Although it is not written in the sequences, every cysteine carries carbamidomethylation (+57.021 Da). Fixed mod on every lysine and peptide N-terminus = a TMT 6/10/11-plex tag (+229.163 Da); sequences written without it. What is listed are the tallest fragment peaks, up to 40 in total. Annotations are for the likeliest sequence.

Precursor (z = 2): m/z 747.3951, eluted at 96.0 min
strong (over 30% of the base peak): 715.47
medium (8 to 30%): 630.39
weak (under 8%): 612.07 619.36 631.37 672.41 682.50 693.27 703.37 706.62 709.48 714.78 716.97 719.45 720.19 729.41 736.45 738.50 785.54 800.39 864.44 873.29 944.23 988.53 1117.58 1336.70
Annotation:
630.39,y5
864.44,b6
631.37,y5 iso1
Ranked matches:
1. M[Oxidation]EGSVDLLQTR (confidence 90%)
Mods: oxidation on M1; Molecular formula: C59[13C]4H109N16[15N]O22S; Monoisotopic mass: 1492.7758 Da; Precursor error: -0.1 ppm; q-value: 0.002; Protein match: Cyclic nucleotide-gated channel alpha-1 (Cnga1, P29974); Location: 622-632; Protein's organism: Mus musculus; Observed mass: 1492.776 Da; Order taken from the database: M1-D6, L7-R11

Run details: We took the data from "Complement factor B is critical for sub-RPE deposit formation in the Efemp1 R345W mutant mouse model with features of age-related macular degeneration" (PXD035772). Origin (species): Mus musculus. Digestion of the proteins employed trypsin. Instrument: Orbitrap Fusion Lumos; fragmentation: CID. Fragment masses are of low resolution, good to about 0.5 m/z.